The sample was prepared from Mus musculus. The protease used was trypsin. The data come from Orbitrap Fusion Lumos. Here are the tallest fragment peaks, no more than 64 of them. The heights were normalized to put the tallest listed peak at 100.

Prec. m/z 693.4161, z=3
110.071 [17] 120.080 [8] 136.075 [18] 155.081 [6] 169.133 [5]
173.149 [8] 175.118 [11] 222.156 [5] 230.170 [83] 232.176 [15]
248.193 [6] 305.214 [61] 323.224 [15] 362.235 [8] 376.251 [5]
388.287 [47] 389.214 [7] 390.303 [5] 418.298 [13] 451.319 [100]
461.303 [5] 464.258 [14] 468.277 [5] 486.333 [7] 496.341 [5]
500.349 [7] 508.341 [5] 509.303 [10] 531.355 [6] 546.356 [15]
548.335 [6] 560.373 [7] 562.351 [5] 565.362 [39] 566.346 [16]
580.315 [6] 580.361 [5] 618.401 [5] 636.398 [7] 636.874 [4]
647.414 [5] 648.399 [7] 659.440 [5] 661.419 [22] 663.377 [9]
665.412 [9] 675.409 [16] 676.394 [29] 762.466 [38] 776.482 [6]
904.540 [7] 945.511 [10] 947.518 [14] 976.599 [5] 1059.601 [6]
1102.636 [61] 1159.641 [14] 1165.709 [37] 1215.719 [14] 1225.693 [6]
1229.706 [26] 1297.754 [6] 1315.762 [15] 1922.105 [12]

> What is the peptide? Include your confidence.
* (+304.21)-K(+304.21)SYDLTPVDK(+304.21), 0.99

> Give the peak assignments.
451.319: y1; 305.214: intact tag; 1102.636: b4; 762.466: y4; 136.075: imm(Y); 566.346: y2; 1215.719: b5; 665.412: y3; 548.335: y2-H2O; 976.599: y6

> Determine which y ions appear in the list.
y1, y2, y3, y4 and y6.